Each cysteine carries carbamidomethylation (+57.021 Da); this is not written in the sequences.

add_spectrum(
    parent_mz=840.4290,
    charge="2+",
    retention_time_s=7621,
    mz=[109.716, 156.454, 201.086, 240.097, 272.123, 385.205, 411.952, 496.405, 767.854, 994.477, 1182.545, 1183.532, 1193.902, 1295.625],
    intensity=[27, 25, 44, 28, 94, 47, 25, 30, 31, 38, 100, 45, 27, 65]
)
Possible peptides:
* AEALLSTATSIGDSSTR | good
Calculated monoisotopic mass: 1678.8374 Da
Intensity explained: 62%
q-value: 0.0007
Protein: Probable alanine--tRNA ligase, chloroplastic (LOC112275900, A0A2K1L053)
Species: Physcomitrium patens
Observed mass: 1678.843 Da
Fragment annotation:
* 994.477 = y10
* 1182.545 = y12 +ST
* 1295.625 = y13 +L
* 201.086 = b2 +AE
* 272.123 = b3 +A
* 385.205 = b4 +L

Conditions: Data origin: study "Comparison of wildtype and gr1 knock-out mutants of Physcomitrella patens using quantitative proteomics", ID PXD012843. Origin (species): Physcomitrium patens. The study asks how loss of the plastid/mitochondrial glutathione reductase GR1 affects the moss proteome and redox balance. Wild-type background (redox sensor line) and gr1 knockout protonema were metabolically labelled with 15N and mixed, under low light or after 1 h of high light, with one label swap per light condition. The sample: material: protonema; treatment: high light; time: 1 h; mixed genotypes: wild type background (plastid roGFP2 sensor line) and gr1 knockout. Enzyme: trypsin. Spectra were recorded on Q Exactive using HCD fragmentation.